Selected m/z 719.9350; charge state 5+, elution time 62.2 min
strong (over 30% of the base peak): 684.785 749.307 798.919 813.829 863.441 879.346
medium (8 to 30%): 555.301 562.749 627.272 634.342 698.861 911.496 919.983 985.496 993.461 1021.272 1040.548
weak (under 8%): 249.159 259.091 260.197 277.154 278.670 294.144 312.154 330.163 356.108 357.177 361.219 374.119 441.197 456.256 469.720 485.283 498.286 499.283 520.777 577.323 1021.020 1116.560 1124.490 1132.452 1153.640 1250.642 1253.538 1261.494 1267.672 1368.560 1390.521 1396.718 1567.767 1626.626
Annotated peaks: 361.219 (y3+ +SVR), 555.301 (y5+ +GH), 911.496 (y8+ +DLK), 456.256 (y8++), 1040.548 (y9+ +E), 520.777 (y9++), 1153.640 (y10+ +L), 577.323 (y10++), 1267.672 (y11+ +N), 634.342 (y11++), 1396.718 (y12+ +E), 698.861 (y12++), 798.919 (y14++ +SI), 863.441 (y15++ +E), 919.983 (y16++ +I), 985.496 (y17++ +M), 469.720 (b8++), 1124.490 (b10+ +GE), 562.749 (b10++), 1253.538 (b11+ +E), 627.272 (b11++), 1368.560 (b12+ +D), 684.785 (b12++), 749.307 (b13++ +E), 813.829 (b14++ +E), 879.346 (b15++ +M), 1250.642 (y11-NH3+), 259.091 (int. EE), 312.154 (int. IES-H2O), 330.163 (int. IES), 356.108 (int. EED-H2O), 357.177 (int. IEN), 374.119 (int. EED)
Putative IDs:
- HVERATEDGEEDEEMIESIENLEDLKGHSVR - almost certain
Molecular formula: C147H235N43O60S; Calculated monoisotopic mass: 3594.6380 Da; Precursor error: +0.2 ppm; Bonds covered: 16 of 30; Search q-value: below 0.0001; Source protein: DNA replication licensing factor MCM2 (Mcm2, P97310); Protein positions: 153-183; Neutral mass: 3594.639 Da; Order not shown by the fragments: H1-D8, G9-E10, S18-I19, D24-K26, G27-H28, S29-R31

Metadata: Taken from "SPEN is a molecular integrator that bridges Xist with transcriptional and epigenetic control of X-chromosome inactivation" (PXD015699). Organism of origin: Mus musculus. Conditions of this sample: material: nuclear extract; extract: GFP-trap immunoprecipitate. Proteolysis: trypsin. The measurements used Q Exactive HF-X as the mass spectrometer and HCD for fragmentation.